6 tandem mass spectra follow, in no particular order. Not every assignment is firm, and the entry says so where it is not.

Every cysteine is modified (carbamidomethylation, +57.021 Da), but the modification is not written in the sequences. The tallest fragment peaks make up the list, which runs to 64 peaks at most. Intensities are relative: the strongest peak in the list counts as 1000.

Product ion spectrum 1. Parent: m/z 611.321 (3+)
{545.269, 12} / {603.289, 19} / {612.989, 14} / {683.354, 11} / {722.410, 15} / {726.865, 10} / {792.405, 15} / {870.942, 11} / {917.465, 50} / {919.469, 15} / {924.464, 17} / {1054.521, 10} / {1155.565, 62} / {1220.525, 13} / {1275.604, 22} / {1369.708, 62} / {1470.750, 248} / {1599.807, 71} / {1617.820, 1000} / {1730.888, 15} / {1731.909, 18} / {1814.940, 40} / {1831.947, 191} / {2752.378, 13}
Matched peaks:
917.465: y(7)
1054.521: y(8) +H
1155.565: y(9) +T
1369.708: y(10) +K[hydroxyisobutyryl]
1470.750: y(11) +T
1617.820: y(12) +F
1730.888: y(13) +L
1599.807: y(12)-18
1831.947: precursor
Candidates, best first:
  TLFTK[hydroxyisobutyryl]THPQWYPAR - 0.90

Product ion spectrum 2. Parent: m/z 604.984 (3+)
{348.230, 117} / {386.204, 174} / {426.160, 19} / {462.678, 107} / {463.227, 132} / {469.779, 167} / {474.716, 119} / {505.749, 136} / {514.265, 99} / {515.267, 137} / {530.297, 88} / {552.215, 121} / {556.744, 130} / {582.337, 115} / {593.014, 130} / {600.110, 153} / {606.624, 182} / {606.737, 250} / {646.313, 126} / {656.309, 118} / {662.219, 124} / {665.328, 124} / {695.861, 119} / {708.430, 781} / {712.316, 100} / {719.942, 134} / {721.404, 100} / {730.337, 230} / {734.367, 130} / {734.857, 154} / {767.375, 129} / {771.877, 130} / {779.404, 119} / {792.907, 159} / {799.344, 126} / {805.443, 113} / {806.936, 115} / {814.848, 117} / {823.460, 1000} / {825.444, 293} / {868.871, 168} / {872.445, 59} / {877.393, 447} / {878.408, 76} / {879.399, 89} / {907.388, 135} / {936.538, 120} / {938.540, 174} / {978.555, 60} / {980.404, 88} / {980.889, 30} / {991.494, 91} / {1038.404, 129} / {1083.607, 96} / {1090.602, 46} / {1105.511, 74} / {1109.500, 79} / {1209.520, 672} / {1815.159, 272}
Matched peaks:
708.430: y(5)
823.460: y(6) +D
936.538: y(7) +L
1083.607: y(8) +F
386.204: b(3) +KQE
514.265: b(4) +Q
730.337: b(6) +ES
877.393: b(7) +F
1105.511: b(9) +LD
805.443: y(6)-18
712.316: b(6)-18
Candidates, best first:
  KQEQESFLDFK[hydroxyisobutyryl]SLK - 0.30
  KQEQESFLDFKSLK[hydroxyisobutyryl] - 0.10
  other - 0.60
Localization is not certain.

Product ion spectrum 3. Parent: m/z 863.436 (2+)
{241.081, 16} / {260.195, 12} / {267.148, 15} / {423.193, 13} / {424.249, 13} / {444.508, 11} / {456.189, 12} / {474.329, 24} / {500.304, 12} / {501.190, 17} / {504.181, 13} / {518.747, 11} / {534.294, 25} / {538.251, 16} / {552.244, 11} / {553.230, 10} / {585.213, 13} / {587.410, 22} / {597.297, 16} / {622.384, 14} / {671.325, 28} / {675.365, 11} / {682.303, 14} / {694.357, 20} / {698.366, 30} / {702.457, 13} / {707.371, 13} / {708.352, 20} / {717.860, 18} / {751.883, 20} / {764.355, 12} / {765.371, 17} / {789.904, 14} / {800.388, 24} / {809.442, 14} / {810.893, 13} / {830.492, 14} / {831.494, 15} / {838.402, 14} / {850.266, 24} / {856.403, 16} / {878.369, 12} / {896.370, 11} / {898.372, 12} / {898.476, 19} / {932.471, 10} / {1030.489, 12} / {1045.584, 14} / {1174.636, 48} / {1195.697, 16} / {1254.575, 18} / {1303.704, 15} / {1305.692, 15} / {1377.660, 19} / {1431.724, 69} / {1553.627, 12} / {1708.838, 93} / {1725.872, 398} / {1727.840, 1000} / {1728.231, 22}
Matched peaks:
260.195: y(2) +LK
474.329: y(3) +K[hydroxyisobutyryl]
587.410: y(4) +L
830.492: y(6) +EN
1045.584: y(8) +NT
1174.636: y(9) +E
1431.724: y(11) +QE
789.904: y(12)^2 +F
423.193: b(3) +FFQ
552.244: b(4) +E
896.370: b(7) +ENT
707.371: y(11)-18^2
878.369: b(7)-18
267.148: a(2)
831.494: y(6) iso1
Candidates, best first:
  FFQEENTENLK[hydroxyisobutyryl]LK - 0.40
  other - 0.60

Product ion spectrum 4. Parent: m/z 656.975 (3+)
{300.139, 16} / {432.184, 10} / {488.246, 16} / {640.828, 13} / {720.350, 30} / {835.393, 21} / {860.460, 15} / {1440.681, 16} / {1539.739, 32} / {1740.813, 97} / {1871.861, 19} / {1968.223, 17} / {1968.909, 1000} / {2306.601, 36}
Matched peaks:
488.246: y(4)
860.460: y(7) +LMK
720.350: y(12)^2
835.393: y(14)^2 +MV
1740.813: y(15) +A
1871.861: y(16) +M
300.139: b(3) +PMA
1968.909: precursor
Candidates, best first:
  PMAMVCGNTFLMKPSER - 0.90

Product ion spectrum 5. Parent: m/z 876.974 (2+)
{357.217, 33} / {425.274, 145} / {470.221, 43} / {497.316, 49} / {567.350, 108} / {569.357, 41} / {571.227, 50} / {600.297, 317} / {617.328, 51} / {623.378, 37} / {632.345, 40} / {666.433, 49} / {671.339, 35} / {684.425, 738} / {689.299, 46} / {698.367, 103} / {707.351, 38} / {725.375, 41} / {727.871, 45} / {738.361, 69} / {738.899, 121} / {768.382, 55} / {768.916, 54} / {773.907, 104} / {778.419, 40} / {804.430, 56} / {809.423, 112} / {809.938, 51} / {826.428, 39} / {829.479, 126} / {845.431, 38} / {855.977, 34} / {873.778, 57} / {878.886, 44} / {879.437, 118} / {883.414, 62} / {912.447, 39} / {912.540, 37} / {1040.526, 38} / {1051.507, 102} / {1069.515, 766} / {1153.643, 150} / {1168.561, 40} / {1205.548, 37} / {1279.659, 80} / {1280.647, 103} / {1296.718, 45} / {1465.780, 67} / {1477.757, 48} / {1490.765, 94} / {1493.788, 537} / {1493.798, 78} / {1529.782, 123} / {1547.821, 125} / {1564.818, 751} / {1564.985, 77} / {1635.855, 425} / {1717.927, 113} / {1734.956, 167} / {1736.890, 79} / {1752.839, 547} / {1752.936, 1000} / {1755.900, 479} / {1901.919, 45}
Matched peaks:
684.425: y(6)
1153.643: y(11)
600.297: b(5)
768.382: b(7) +PA
883.414: b(8) +D
1069.515: b(10) +SV
1279.659: b(12) +PL
1493.788: b(13) +K[hydroxyisobutyryl]
1564.818: b(14) +A
1635.855: b(15) +A
632.345: y(12)-18^2
1051.507: b(10)-18
773.907: b(14)-18^2
809.423: b(15)-18^2
1465.780: a(13)
1752.936: precursor
425.274: int(PLK[hydroxyisobutyryl])
470.221: int(PADSV)
567.350: int(PLK[hydroxyisobutyryl]AA)
Candidates, best first:
  KDLDQPADSVPLK[hydroxyisobutyryl]AAV - 0.90

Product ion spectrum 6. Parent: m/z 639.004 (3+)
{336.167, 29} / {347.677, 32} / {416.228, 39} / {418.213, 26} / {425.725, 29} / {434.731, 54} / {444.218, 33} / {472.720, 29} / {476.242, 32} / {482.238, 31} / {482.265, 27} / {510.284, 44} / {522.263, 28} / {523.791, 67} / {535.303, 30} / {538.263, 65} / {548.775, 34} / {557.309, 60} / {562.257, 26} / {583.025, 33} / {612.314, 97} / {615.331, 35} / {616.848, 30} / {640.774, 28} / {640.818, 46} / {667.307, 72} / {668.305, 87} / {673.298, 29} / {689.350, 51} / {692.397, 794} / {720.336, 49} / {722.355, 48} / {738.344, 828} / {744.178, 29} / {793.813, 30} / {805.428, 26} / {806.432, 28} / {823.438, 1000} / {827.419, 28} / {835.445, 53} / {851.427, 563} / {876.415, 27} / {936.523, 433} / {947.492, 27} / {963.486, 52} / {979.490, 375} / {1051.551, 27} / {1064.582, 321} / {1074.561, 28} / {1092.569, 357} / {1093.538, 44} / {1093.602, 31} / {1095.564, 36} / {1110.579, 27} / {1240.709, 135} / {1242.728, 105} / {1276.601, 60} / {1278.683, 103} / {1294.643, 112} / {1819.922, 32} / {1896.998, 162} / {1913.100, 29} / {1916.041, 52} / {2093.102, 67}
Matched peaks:
692.397: y(6)
823.438: y(7) +M
936.523: y(8) +L
1064.582: y(9) +Q
538.263: b(4)
667.307: b(5) +E
738.344: b(6) +A
851.427: b(7) +L
979.490: b(8) +Q
1092.569: b(9) +L
612.314: b(10)^2 +M
1294.643: b(11) +A
805.428: y(7)-18
523.791: y(9)-18^2
720.336: b(6)-18
1074.561: b(9)-18
689.350: b(12)-18^2
827.419: b(14)-18^2
Candidates, best first:
  GHEK[hydroxyisobutyryl]EALQLMATYLPK - 0.90

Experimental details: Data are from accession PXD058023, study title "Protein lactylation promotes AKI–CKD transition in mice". The sample was taken from Mus musculus. Kidney tissue ground in liquid nitrogen and lysed in 8 M urea with deacetylase inhibitors (NAM, TSA). Proteins reduced with DTT, alkylated with iodoacetamide and digested with trypsin. Lactyl-lysine peptides enriched, analysed by LC-MS/MS on a timsTOF Pro. The digestion used trypsin. Spectrometer: timsTOF Pro. Processing: isotope clusters collapsed and converted to charge 1; other peaks left as measured.